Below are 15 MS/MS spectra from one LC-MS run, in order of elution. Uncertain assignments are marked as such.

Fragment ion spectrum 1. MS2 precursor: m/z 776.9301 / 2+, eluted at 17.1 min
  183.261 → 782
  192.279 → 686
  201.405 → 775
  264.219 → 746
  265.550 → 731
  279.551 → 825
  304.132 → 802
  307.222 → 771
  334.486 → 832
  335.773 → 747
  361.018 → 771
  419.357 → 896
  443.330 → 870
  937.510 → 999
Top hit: GM[Oxidation]VIAKPGSITPHTK (prob. 0.60)
Assigned peaks: y9 at 937.510, b3 at 304.132

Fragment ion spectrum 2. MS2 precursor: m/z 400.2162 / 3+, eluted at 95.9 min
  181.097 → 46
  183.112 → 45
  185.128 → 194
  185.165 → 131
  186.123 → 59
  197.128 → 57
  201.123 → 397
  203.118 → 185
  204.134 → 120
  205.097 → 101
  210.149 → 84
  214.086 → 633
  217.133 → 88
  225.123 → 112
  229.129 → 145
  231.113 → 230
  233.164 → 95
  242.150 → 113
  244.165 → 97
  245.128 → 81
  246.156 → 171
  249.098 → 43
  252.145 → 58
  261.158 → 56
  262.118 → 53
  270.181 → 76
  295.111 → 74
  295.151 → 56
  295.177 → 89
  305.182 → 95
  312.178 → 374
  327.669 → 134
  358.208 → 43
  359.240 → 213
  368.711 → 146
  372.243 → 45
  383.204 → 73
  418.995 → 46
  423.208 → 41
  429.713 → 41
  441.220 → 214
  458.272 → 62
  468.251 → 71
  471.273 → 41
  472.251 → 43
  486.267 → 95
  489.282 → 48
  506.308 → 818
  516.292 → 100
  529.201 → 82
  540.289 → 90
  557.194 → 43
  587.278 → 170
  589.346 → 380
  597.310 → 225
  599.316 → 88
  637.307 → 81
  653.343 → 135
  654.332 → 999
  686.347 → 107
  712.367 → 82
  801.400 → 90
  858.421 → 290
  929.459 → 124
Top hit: GVLAGFGGVEHR (prob. 0.99)
Chemical formula: C53H83N17O15
Bonds covered: 8 of 11
Assigned peaks: y2 at 312.178, y3 at 441.220, y4 at 540.289, y5 at 597.310, y6 at 654.332, y6++ at 327.669, y7 at 801.400, y8 at 858.421, y8++ at 429.713, y9 at 929.459, b3 at 270.181, y2-NH3 at 295.151, y3-H2O at 423.208, y6-NH3 at 637.307, LAG internal at 242.150, GFG internal at 262.118

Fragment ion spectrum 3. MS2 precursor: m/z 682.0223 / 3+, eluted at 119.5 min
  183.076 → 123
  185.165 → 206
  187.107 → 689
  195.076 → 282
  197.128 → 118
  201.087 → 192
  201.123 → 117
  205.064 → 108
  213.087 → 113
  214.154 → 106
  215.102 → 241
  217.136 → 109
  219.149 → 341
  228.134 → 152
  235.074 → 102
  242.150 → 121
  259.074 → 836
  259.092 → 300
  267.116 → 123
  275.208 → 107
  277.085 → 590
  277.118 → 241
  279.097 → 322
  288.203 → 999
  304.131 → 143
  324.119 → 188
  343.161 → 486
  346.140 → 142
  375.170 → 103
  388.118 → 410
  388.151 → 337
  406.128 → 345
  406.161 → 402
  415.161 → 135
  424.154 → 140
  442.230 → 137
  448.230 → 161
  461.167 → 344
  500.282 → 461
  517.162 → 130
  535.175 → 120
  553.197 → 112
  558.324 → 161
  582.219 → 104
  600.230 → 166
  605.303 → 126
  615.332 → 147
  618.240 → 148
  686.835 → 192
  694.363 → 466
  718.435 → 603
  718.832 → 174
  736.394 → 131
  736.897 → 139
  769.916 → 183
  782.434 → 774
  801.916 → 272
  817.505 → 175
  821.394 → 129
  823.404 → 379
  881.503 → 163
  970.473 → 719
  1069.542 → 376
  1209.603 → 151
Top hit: DVQVMIEGPGHVPLHM[Oxidation]IR (prob. 0.90)
Chemical formula: C89H146N26O25S2
Bonds covered: 8 of 17
Assigned peaks: y2 at 288.203, y6 at 782.434, y7 at 881.503, y11++ at 615.332, y13++ at 736.394, y14++ at 801.916, b2 at 215.102, b3 at 343.161, b4 at 442.230, y6-CH4SO at 718.435, y7-CH4SO at 817.505, y14-CH4SO++ at 769.916, a2 at 187.107, y13++ M+1 at 736.897
Probable second peptide in the scan: EAYDMYGM[Oxidation]VFEGHPDLR/3 at m/z 682.63, with b2 at 201.087, y4 at 500.282, y6 at 694.363, y7 at 823.404, y8 at 970.473, y9 at 1069.542

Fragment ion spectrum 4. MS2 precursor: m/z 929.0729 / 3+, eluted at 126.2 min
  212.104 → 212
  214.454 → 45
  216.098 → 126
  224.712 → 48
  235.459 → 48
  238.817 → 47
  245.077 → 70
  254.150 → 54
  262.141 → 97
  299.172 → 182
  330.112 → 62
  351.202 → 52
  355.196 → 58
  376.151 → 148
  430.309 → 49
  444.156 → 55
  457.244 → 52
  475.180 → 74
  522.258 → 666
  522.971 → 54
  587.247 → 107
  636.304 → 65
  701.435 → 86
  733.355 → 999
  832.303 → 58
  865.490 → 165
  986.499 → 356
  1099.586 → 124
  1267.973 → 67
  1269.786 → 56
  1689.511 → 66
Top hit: TNMDEFAMGSSNENSAIGPVPNPYDK (prob. 0.90)
Chemical formula: C117H177N31O44S2
Bonds covered: 7 of 25
Assigned peaks: y2 at 262.141, y4 at 522.258, y5 at 636.304, y6 at 733.355, y9 at 986.499, y10 at 1099.586, b2 at 216.098, b3-NH3 at 330.112, b4-H2O at 444.156, PN internal at 212.104, DE internal at 245.077, GPV internal at 254.150, GPVP internal at 351.202, PYD internal at 376.151, PNPYD internal at 587.247

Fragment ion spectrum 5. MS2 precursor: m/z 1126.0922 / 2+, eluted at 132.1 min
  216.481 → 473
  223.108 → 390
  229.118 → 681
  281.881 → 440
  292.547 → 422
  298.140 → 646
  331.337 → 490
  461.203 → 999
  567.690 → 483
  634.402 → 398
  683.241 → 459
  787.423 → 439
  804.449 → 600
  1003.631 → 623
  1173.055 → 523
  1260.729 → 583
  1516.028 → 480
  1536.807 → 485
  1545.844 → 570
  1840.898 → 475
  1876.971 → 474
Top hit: DLSYVQGEVSQLKQESTVIK (prob. 0.60)
Assigned peaks: y7 at 804.449, y11 at 1260.729, y14 at 1545.844, b2 at 229.118, y7-NH3 at 787.423, b3-H2O at 298.140, b4-H2O at 461.203

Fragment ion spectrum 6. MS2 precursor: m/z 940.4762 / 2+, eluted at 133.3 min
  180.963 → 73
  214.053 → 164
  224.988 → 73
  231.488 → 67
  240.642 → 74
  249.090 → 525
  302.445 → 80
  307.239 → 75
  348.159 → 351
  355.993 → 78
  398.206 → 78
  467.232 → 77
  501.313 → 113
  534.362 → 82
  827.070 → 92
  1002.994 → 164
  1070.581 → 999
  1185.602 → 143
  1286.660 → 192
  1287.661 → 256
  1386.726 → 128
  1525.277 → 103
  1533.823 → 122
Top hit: TM[Oxidation]VFVTDPELTEVVQR (prob. 0.90)
Chemical formula: C82H134N20O28S
Bonds covered: 6 of 15
Assigned peaks: y4 at 501.313, y9 at 1070.581, y10 at 1185.602, y11 at 1286.660, b2 at 249.090, b3 at 348.159, y11 M+1 at 1287.661

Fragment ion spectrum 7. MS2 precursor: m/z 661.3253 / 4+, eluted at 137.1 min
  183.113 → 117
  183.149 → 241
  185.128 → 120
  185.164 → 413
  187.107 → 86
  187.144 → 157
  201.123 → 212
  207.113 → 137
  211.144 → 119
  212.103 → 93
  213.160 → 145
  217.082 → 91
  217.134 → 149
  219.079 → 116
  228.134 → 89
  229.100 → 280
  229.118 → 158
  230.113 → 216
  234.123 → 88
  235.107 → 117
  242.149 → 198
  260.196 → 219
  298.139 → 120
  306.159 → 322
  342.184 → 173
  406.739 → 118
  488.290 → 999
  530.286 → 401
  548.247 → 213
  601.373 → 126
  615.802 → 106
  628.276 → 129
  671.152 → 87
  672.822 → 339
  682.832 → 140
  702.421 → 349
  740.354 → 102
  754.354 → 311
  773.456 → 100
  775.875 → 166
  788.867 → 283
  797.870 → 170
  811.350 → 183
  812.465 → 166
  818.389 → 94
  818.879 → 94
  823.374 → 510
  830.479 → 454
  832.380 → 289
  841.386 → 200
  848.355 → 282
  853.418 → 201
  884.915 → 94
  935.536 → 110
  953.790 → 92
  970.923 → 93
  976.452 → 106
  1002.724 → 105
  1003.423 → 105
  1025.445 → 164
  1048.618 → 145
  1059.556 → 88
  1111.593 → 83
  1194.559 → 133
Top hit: KVTM[Oxidation]QNLFHDGGYSSMGATIPMIK (prob. 0.90)
Chemical formula: C115H184N30O35S3
Bonds covered: 11 of 23
Assigned peaks: y2 at 260.196, y4 at 488.290, y5 at 601.373, y6 at 702.421, y7 at 773.456, y8 at 830.479, b10++ at 615.802, b12++ at 672.822, b13++ at 754.354, b14++ at 797.870, b15++ at 841.386, y8-H2O at 812.465, y8-H2O++ at 406.739, b2-NH3 at 211.144, b14-H2O++ at 788.867, b15-H2O++ at 832.380, GAT-H2O internal at 212.103, GAT internal at 230.113, IPM internal at 342.184

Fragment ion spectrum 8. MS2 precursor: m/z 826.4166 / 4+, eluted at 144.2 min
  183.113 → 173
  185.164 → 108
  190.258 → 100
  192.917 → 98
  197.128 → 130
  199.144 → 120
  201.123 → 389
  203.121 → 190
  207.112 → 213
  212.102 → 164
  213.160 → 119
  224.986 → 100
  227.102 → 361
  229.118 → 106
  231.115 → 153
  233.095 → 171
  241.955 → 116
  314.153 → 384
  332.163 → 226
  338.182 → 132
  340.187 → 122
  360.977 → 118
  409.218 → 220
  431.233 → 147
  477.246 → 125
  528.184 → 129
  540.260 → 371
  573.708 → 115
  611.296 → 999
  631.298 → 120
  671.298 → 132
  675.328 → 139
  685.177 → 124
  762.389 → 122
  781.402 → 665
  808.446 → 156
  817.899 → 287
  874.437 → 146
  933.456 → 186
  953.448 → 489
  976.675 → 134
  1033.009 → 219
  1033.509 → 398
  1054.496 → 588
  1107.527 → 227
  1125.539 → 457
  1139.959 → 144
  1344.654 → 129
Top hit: VTMVASGGLGHVYLHTTNPEIATGDGIAMAYR (prob. 0.90)
Chemical formula: C144H228N40O45S2
Bonds covered: 12 of 31
Assigned peaks: y2 at 338.182, y3 at 409.218, y4 at 540.260, y5 at 611.296, y7 at 781.402, y9 at 953.448, y10 at 1054.496, y11 at 1125.539, b2 at 201.123, b3 at 332.163, b4 at 431.233, b20++ at 1033.009, y11-H2O at 1107.527, y13-H2O++ at 675.328, b2-H2O at 183.113, b3-H2O at 314.153, MV-CO internal at 203.121, NP internal at 212.102, PE internal at 227.102, MV internal at 231.115, TM internal at 233.095, PEI internal at 340.187, b20++ M+1 at 1033.509

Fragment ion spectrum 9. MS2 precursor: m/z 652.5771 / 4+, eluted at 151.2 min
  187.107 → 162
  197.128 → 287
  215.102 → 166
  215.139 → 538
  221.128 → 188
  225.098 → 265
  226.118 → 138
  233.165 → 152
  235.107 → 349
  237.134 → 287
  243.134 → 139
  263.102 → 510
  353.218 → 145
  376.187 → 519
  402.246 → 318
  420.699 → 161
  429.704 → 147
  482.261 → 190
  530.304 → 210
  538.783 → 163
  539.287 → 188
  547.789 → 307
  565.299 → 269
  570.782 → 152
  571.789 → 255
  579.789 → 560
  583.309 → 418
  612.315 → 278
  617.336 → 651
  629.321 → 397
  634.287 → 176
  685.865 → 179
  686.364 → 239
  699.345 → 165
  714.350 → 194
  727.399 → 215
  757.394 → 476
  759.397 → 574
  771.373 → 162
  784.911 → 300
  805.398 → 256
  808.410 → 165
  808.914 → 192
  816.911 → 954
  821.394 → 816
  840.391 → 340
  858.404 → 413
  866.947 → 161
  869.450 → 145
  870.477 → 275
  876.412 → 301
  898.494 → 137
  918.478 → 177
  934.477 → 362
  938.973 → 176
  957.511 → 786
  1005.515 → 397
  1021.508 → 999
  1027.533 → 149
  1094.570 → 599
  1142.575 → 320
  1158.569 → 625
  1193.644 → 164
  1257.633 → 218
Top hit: ELKETMGSVDFIVHSIGM[Oxidation]SQNIR (prob. 0.99)
Chemical formula: C111H183N31O37S2
Bonds covered: 13 of 22
Assigned peaks: y3 at 402.246, y4 at 530.304, y5 at 617.336, y7 at 821.394, y8 at 934.477, y9 at 1021.508, y10 at 1158.569, y10++ at 579.789, y11 at 1257.633, y11++ at 629.321, y12++ at 685.865, y13++ at 759.397, y14++ at 816.911, b2 at 243.134, b8 at 876.412, y7-CH4SO at 757.394, y8-CH4SO at 870.477, y9-CH4SO at 957.511, y10-CH4SO at 1094.570, y10-CH4SO++ at 547.789, y10-H2O++ at 570.782, y11-CH4SO at 1193.644, y13-CH4SO++ at 727.399, y14-CH4SO++ at 784.911, b3-H2O at 353.218, b4-H2O at 482.261, b5-H2O at 583.309, b6-H2O at 714.350, b7-H2O at 771.373, b8-H2O at 858.404, b8-H2O++ at 429.704, a2 at 215.139, SV internal at 187.107, VD internal at 215.102, HS internal at 225.098, DF-CO internal at 235.107, VH internal at 237.134, DF internal at 263.102, DFI internal at 376.187, y12++ M+1 at 686.364

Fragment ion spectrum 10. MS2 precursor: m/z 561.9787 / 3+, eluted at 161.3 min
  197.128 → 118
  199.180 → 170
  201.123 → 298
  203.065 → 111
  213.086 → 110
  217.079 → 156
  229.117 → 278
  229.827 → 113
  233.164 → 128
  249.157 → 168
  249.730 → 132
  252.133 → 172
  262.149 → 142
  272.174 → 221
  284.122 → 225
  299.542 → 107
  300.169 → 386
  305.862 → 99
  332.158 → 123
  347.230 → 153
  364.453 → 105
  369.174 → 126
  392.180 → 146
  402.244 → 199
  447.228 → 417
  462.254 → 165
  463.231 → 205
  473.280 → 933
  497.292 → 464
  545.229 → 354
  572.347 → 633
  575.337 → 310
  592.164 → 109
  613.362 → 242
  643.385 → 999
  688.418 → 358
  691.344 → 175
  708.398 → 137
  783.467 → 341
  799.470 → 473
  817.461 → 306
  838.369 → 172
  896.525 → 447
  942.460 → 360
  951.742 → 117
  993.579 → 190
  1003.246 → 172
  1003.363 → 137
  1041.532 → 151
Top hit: IWYLDPPGVAVANLR (prob. 0.99)
Chemical formula: C80H122N20O20
Bonds covered: 10 of 14
Assigned peaks: y3 at 402.244, y4 at 473.280, y5 at 572.347, y6 at 643.385, y8 at 799.470, y9 at 896.525, y10 at 993.579, y10++ at 497.292, y13+++ at 462.254, b2 at 300.169, b3 at 463.231, b5 at 691.344, b8 at 942.460, b9 at 1041.532, a2 at 272.174, LD-CO internal at 201.123, DP internal at 213.086, LD internal at 229.117, PPG internal at 252.133, YLD internal at 392.180

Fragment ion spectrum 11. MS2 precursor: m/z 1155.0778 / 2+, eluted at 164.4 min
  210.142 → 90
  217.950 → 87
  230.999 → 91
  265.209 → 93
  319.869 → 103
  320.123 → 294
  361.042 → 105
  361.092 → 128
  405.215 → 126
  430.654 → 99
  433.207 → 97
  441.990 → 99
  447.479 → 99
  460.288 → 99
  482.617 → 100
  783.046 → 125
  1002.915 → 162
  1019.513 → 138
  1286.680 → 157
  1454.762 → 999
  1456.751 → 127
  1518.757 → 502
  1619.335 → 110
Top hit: FGDISASIPAPSFPSLDM[Oxidation]ATIR (prob. 0.60)
Assigned peaks: y4 at 460.288, y9 at 1019.513, y14 at 1518.757, b3 at 320.123, b4 at 433.207, y14-CH4SO at 1454.762, a4 at 405.215

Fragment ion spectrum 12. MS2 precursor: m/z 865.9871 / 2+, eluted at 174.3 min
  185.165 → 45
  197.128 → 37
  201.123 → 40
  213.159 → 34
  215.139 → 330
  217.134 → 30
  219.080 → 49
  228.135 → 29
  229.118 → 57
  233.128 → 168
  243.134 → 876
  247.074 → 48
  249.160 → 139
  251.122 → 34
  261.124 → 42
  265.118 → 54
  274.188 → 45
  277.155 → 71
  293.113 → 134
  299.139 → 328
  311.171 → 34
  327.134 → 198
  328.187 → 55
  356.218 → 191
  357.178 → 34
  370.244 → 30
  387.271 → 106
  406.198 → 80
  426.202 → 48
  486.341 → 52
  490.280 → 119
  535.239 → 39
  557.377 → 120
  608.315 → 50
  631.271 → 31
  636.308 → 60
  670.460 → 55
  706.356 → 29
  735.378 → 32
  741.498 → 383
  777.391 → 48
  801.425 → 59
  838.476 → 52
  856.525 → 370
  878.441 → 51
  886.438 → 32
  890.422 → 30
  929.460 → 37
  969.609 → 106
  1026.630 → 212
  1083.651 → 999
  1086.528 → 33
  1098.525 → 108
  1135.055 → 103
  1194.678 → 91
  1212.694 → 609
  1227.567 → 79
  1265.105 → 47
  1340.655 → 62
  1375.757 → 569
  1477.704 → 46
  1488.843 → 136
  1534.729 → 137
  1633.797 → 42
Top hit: IEIYEGGIDALAVIVR (prob. 0.99)
Chemical formula: C79H131N19O24
Bonds covered: 13 of 15
Assigned peaks: y2 at 274.188, y3 at 387.271, y4 at 486.341, y5 at 557.377, y6 at 670.460, y7 at 741.498, y8 at 856.525, y9 at 969.609, y10 at 1026.630, y11 at 1083.651, y12 at 1212.694, y13 at 1375.757, y14 at 1488.843, b2 at 243.134, b3 at 356.218, y3-NH3 at 370.244, y12-H2O at 1194.678, a2 at 215.139, VI-CO internal at 185.165, ID-CO internal at 201.123, VI internal at 213.159, GGI internal at 228.135, ID internal at 229.118, IY-CO internal at 249.160, YE-CO internal at 265.118, IY internal at 277.155, YE internal at 293.113, EGGI internal at 357.178, EIY internal at 406.198, EIYE internal at 535.239

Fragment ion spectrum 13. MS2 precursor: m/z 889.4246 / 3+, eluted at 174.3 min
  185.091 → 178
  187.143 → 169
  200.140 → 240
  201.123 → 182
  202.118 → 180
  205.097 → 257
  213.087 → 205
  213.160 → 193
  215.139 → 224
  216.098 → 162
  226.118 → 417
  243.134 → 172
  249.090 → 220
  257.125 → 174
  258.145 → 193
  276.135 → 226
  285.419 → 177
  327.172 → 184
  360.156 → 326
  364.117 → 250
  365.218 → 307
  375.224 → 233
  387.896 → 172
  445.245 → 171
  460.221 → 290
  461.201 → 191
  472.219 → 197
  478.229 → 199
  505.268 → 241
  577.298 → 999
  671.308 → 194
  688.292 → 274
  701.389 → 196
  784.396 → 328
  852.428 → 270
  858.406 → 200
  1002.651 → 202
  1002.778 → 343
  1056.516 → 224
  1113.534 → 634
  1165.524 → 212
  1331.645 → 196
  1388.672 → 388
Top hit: QTFTPQVM[Oxidation]TDIGAFGGFFQPDFAK (prob. 0.90)
Chemical formula: C124H176N28O36S
Bonds covered: 9 of 23
Assigned peaks: y3 at 365.218, y5 at 577.298, y7 at 852.428, y9 at 1056.516, y10 at 1113.534, y12 at 1331.645, y13 at 1388.672, b4 at 478.229, b10 at 1165.524, y2-H2O at 200.140, y2-NH3 at 201.123, b2-NH3 at 213.087, b3-NH3 at 360.156, b4-H2O at 460.221, b4-NH3 at 461.201, b7-H2O at 784.396, a2 at 202.118, FG internal at 205.097, PQ internal at 226.118, M[Oxidation]T internal at 249.090, FQ internal at 276.135, M[Oxidation]TD internal at 364.117

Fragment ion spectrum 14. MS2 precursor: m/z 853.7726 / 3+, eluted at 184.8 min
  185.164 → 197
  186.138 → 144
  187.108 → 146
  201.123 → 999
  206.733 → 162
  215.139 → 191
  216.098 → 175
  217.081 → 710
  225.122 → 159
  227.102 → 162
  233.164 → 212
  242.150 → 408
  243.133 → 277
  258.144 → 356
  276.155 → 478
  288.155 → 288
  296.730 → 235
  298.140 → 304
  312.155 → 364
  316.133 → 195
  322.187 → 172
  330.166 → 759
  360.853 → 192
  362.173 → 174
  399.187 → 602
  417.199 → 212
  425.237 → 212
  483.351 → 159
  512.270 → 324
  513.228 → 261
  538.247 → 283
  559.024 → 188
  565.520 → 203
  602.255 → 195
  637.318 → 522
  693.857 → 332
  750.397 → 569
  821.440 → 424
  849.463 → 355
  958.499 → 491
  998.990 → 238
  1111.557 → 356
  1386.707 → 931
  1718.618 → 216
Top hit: TVSELLQSLSDPSMLHALVFDEK (prob. 0.90)
Chemical formula: C113H183N27O38S
Bonds covered: 10 of 22
Assigned peaks: y2 at 276.155, y4 at 538.247, y5 at 637.318, y6 at 750.397, y7 at 821.440, y8 at 958.499, y12 at 1386.707, y12++ at 693.857, b2 at 201.123, b3 at 288.155, b4 at 417.199, y2-H2O at 258.144, b4-H2O at 399.187, b5-H2O at 512.270, VS internal at 187.108, EL-CO internal at 215.139, QS internal at 216.098, SE internal at 217.081, EL-H2O internal at 225.122, LQ internal at 242.150, EL internal at 243.133, SEL-H2O internal at 312.155, PSM internal at 316.133, LHA internal at 322.187, SEL internal at 330.166, VFD internal at 362.173

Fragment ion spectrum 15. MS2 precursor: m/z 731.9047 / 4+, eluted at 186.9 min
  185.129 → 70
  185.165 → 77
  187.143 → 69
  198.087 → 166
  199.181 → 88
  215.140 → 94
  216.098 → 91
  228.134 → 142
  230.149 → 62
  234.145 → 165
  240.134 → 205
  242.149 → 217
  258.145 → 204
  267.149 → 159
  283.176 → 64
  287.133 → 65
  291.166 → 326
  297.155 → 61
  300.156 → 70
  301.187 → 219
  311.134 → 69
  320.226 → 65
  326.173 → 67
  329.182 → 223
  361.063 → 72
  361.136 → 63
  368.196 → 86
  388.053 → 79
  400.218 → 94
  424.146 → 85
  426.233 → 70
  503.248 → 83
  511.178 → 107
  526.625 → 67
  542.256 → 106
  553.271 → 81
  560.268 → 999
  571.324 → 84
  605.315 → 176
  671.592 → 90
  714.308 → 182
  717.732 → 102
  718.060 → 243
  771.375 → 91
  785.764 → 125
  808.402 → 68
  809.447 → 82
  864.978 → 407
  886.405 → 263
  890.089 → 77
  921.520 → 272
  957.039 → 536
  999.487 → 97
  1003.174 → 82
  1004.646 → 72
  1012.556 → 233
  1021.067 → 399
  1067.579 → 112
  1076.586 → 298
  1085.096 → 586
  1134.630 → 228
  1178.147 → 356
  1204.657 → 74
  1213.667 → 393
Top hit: AVASGIASVQQAIGQLRDEIAKIELESK (prob. 0.90)
Chemical formula: C126H218N36O43
Bonds covered: 12 of 27
Assigned peaks: y2 at 234.145, y5 at 605.315, y15++ at 864.978, y16++ at 921.520, y17++ at 957.039, y18++ at 1021.067, y19++ at 1085.096, y20++ at 1134.630, y21++ at 1178.147, y21+++ at 785.764, y22++ at 1213.667, y22+++ at 809.447, b3 at 242.149, b4 at 329.182, y10-H2O++ at 571.324, y19-NH3++ at 1076.586, y22-H2O++ at 1204.657, b5-H2O at 368.196, a4 at 301.187, IA internal at 185.129, ASG-H2O internal at 198.087, ASG internal at 216.098, VQ internal at 228.134, VAS-H2O internal at 240.134, VAS internal at 258.145

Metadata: Species of origin: Chlorobaculum tepidum TLS. Experimental condition: material: whole cell lysate; time: 20 hours post incubation. Digest: trypsin. Ion dissociation was performed by HCD.